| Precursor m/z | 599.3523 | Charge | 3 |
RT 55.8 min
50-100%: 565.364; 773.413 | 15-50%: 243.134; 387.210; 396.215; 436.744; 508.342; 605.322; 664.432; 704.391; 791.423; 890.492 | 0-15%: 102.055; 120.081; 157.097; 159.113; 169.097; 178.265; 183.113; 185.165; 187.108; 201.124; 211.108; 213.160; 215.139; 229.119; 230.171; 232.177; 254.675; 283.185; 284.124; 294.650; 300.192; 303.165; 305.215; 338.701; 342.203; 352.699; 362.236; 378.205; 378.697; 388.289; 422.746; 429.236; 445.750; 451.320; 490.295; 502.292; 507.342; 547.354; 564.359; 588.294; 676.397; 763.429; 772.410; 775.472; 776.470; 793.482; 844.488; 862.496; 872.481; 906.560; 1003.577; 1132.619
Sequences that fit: {"[+304.2071]-GQDVSVLEVGGK[+304.2071]": 0.99}
PTMs: a TMTpro tag on the N-terminus and a TMTpro tag on K12
Chemical formula: C66[13C]14H136N16[15N]4O25
Monoisotopic mass: 1795.0337 Da
Error: +0.8 ppm
Share of listed intensity explained: 78%
Protein's organism: Mus musculus
Precursor neutral mass: 1795.035 Da
Order taken from the database: none
Interpreted peaks: y1+ at 451.320 | y2+ at 508.342 | y2++ at 254.675 | y3+ at 565.364 | y3++ at 283.185 | y4+ at 664.432 | y5+ at 793.482 | y6+ at 906.560 | b1+ at 362.236 | b2+ at 490.295 | b3+ at 605.322 | b4+ at 704.391 | b5+ at 791.423 | b6+ at 890.492 | b7+ at 1003.577 | b8+ at 1132.619 | y3-H2O+ at 547.354 | y5-H2O+ at 775.472 | b3-NH3+ at 588.294 | b5-H2O+ at 773.413 | b6-H2O+ at 872.481 | a4+ at 676.397 | a5+ at 763.429 | a6+ at 862.496 | int VG at 157.097 | int VS-CO at 159.113 | int VS-H2O at 169.097 | int VL-CO at 185.165 | int VS at 187.108 | int EV-CO at 201.124 | int EV-H2O at 211.108 | int VL at 213.160 | int LE-CO at 215.139 | int EV at 229.119 | int LE at 243.134 | int SVL at 300.192 | int VLE at 342.203 | int SVLE at 429.236 | imm(E) at 102.055 | whole tag at 305.215

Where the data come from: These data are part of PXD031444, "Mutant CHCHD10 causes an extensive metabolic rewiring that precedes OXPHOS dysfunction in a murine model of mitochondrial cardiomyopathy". The sample under study is from Mus musculus. Sample conditions: material: heart. Enzyme used for proteolysis: trypsin. Fragmentation was carried out by HCD, with Orbitrap Fusion Lumos as the instrument.